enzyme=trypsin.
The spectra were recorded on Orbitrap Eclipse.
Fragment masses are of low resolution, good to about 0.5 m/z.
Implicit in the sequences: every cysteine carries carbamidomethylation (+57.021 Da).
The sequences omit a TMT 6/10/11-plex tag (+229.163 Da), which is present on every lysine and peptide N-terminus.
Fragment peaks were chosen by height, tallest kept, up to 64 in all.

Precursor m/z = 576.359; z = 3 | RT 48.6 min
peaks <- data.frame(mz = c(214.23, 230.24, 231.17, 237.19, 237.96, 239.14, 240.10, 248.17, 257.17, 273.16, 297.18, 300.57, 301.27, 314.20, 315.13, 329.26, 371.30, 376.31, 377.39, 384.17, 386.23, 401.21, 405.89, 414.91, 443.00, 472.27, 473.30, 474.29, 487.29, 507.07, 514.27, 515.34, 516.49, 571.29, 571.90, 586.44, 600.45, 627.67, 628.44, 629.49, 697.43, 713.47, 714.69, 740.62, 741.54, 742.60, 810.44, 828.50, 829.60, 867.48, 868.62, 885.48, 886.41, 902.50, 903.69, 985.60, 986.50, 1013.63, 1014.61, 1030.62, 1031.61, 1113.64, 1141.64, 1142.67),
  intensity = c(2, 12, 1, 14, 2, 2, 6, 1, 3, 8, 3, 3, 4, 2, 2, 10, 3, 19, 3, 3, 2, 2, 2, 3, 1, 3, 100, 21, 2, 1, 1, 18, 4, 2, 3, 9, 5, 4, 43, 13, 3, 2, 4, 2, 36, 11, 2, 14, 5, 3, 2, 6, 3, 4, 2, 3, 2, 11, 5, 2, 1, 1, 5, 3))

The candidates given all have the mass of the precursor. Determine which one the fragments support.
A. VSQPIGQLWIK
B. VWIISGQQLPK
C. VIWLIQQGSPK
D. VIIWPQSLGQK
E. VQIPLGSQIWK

Final answer: B, VWIISGQQLPK. b and y ions that find a matching peak: 3 for A, 14 for B, 7 for C, 5 for D and 3 for E.

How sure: 99%
Assignments:
237.19 y2++
301.27 a1
329.26 b1
376.31 y1
377.39 y1 13C
414.91 b5++
473.30 y2
474.29 y2 13C
515.34 b2
516.49 b2 13C
571.29 b8++
586.44 y3
600.45 a3
628.44 b3
629.49 b3 13C
697.43 y4-NH3
713.47 a4
741.54 b4
742.60 b4 13C
828.50 b5
829.60 b5 13C
885.48 b6
886.41 b6 13C
1013.63 b7
1014.61 b7 13C
1141.64 b8
1142.67 b8 13C